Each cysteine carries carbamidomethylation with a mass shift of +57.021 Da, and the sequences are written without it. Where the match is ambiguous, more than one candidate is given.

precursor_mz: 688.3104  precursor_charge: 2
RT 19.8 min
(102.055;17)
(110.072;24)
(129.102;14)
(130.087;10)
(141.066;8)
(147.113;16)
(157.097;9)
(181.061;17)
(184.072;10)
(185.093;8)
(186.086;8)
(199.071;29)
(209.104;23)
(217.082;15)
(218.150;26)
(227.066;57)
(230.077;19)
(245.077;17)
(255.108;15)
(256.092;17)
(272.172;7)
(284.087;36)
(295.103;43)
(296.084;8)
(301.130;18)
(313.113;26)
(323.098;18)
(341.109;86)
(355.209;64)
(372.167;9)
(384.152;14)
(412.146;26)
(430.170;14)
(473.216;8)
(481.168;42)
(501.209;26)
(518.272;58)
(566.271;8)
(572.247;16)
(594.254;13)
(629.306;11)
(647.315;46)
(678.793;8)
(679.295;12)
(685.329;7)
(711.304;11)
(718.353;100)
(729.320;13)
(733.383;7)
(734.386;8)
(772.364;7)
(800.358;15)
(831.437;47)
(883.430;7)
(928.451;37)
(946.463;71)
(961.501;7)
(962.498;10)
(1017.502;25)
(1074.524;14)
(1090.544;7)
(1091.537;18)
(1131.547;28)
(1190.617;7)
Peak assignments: 147.11 is y1 | 218.15 is y2 | 355.21 is y3 | 518.27 is y4 | 647.32 is y5 | 718.35 is y6 | 831.44 is y7 | 946.46 is y8 | 1017.50 is y9 | 1074.52 is y10 | 1131.55 is y11 | 566.27 is y11++ | 245.08 is b2 | 129.10 is y1-H2O | 130.09 is y1-NH3 | 629.31 is y5-H2O | 928.45 is y8-H2O | 227.07 is b2-H2O | 284.09 is b3-H2O | 341.11 is b4-H2O | 412.15 is b5-H2O | 102.06 is a1 | 217.08 is a2 | 186.09 is int(GGA) | 209.10 is int(HA) | 230.08 is int(DGG) | 301.13 is int(YH) | 372.17 is int(YHA) | 430.17 is int(EYH) | 501.21 is int(AEYH) | 110.07 is immonium H
Best hit: EDGGAS[Formyl]LAEYHAK
Assignment confidence: 0.90
Mods: formylation on S6 | Formula: C58H86N16O23 | Precursor error: +0.8 ppm | Matched intensity: 68% | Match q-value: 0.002 | Neutral mass: 1374.606 Da

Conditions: The sample originates from Ursus arctos arctos. The digesting enzyme was trypsin. Fragment spectra were generated by HCD and measured on Q Exactive HF.